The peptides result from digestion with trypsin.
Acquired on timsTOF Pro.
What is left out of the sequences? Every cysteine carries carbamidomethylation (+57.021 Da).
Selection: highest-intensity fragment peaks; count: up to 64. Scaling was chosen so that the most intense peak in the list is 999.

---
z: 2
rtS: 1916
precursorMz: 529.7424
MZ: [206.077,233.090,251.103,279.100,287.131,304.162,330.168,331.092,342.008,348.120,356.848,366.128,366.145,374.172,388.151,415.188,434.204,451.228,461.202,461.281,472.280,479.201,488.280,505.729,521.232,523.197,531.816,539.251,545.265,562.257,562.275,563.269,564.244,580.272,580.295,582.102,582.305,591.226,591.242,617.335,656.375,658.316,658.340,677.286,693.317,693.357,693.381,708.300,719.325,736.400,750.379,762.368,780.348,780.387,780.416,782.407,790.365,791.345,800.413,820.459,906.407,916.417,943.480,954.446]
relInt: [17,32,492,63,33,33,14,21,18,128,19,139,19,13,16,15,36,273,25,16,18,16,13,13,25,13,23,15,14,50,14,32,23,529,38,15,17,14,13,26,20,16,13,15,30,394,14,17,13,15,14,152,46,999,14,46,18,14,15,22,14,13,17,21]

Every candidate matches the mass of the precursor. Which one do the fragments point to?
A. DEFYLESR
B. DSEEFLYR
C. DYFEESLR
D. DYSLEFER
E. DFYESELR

DYSLEFER, option D. Matched fragment ions of the b and y series: 0 for A, 0 for B, 2 for C, 7 for D and 0 for E.

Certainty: secure
Fragment assignments:
- 304.16: y2+ +ER
- 451.23: y3+ +F
- 580.27: y4+ +E
- 693.36: y5+ +L
- 780.39: y6+ +S
- 279.10: b2+ +DY
- 366.13: b3+ +S
- 287.13: y2-NH3+
- 434.20: y3-NH3+
- 562.26: y4-H2O+
- 762.37: y6-H2O+
- 348.12: b3-H2O+
- 461.20: b4-H2O+
- 251.10: a2+
- 521.23: precursor-NH3++
- 330.17: int. SLE